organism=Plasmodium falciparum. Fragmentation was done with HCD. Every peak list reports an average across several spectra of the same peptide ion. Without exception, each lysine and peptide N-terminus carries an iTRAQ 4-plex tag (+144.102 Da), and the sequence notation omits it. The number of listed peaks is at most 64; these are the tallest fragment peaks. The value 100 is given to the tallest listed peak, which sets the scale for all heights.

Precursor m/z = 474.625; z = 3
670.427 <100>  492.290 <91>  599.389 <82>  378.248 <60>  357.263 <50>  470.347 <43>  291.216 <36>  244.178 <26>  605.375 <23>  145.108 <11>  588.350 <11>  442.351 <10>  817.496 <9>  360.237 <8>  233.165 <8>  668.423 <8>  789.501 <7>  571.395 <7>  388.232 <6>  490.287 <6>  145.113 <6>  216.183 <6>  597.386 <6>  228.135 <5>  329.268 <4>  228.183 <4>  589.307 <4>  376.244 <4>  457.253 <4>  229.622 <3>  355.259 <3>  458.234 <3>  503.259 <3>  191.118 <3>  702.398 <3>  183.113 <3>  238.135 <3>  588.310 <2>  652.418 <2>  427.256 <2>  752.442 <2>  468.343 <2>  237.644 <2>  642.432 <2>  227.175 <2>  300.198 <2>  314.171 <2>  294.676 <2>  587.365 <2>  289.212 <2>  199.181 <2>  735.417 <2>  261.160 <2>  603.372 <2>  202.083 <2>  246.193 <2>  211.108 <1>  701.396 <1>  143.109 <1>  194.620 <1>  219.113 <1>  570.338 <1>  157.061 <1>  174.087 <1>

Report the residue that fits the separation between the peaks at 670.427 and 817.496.
The distance between the peaks is 147.069, which fits the residue mass of phenylalanine (F), 147.068.

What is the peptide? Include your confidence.
VILEAFLNSK
Certainty: near certain, 99%
Alternative assignments: n/a

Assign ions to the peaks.
670.43  b5
492.29  y3
599.39  b4
378.25  y2
357.26  b2
470.35  b3
291.22  y1
244.18  b1
605.38  y4
145.11  cleaved tag
588.35  y4-NH3
442.35  a3
817.50  b6
360.24  y2-H2O
233.17  FL-CO internal
789.50  a6
571.40  a4
216.18  a1
228.14  LN internal
329.27  a2
191.12  AF-CO internal
238.14  y3-NH3++
652.42  b5-H2O
427.26  ILEA internal
752.44  y5
237.64  y3-H2O++
642.43  a5
227.18  IL internal
314.17  LEA internal
294.68  y4-NH3++
587.37  y4-H2O
199.18  IL-CO internal
735.42  y5-NH3
261.16  FL internal
202.08  NS internal
219.11  AF internal
174.09  NS-CO internal

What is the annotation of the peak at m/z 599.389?
Ion: b4. m/z: 599.389. Corresponds to the first 4 residues (VILE), charge 1+.